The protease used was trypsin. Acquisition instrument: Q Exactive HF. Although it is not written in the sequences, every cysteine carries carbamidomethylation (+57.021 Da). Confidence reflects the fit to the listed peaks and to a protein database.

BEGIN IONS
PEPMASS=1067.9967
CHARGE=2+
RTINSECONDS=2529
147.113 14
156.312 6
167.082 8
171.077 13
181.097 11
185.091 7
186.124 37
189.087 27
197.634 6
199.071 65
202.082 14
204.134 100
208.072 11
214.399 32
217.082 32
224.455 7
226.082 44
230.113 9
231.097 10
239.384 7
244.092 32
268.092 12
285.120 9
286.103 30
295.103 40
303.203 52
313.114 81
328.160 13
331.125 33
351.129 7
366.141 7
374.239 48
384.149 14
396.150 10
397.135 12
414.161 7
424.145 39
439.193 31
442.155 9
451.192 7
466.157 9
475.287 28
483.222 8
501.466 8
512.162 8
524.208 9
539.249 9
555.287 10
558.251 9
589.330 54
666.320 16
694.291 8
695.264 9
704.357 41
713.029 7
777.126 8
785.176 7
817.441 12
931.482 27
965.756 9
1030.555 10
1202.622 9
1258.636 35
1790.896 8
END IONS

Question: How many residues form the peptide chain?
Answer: It contains 21 residues.

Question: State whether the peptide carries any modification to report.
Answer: No, none.

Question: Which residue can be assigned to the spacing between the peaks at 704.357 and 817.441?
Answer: The match is leucine or isoleucine (L/I): gap 113.084, residue mass 113.084.

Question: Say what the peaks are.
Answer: y1 = 147.113, y2 = 204.134, y3 = 303.203, y4 = 374.239, y5 = 475.287, y6 = 589.330, y7 = 704.357, y8 = 817.441, y9 = 931.482, y10 = 1030.555, y13 = 1258.636, b2 = 244.092, b3 = 331.125, y2-H2O = 186.124, b2-H2O = 226.082, b3-H2O = 313.114, b4-H2O = 442.155, int(ST-H2O) = 171.077, int(ST) = 189.087, int(SE-H2O) = 199.071, int(NS) = 202.082, int(SE) = 217.082, int(TQ) = 230.113, int(NVN) = 328.160

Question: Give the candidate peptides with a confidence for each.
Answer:
- ENSESTTQGGNVNLDNTAVGK (prob. 99%)

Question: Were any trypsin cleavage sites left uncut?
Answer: No missed cleavages.